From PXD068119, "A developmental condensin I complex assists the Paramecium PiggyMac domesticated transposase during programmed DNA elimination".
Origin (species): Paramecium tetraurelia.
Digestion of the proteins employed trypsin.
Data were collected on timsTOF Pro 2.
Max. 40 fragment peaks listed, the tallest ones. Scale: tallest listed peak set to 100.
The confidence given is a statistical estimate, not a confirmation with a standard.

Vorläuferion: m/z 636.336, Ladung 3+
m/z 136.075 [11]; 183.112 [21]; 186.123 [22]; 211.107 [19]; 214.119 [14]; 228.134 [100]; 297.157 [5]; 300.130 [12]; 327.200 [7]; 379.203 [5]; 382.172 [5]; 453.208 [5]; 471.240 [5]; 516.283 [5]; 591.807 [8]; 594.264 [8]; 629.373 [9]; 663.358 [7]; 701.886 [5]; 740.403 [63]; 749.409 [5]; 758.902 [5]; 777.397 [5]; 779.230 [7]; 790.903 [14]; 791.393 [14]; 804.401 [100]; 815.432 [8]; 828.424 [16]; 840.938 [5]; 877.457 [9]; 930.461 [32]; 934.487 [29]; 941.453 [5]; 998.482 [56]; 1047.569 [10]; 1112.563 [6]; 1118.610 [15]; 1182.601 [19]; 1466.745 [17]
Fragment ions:
m/z 804.401: y8
m/z 228.134: b2
m/z 740.403: y8-CH4SO
m/z 998.482: y10
m/z 934.487: y10-CH4SO
m/z 186.123: internal-NV-CO
m/z 211.107: b2-NH3
m/z 1182.601: y12
m/z 1466.745: y16
m/z 1118.610: y12-CH4SO
m/z 790.903: y17^2
m/z 214.119: internal-NV
m/z 300.130: internal-NGGA
m/z 1047.569: y11-CH4SO
m/z 877.457: y9-CH4SO
m/z 591.807: y12^2
m/z 594.264: y6
m/z 327.200: b3
m/z 758.902: y17-CH4SO^2
m/z 941.453: y9
m/z 471.240: y9^2
Candidate: INVNGGAVALGHPIGM[+15.9949]SGAR (confidence 90%)
Calculated monoisotopic mass: 1905.9843 Da | Intensity explained: 75% | Measured neutral mass: 1905.986 Da | Stretches of unproven order: I1-N2, G5-V8, A9-L10, P13-I14, G15-R20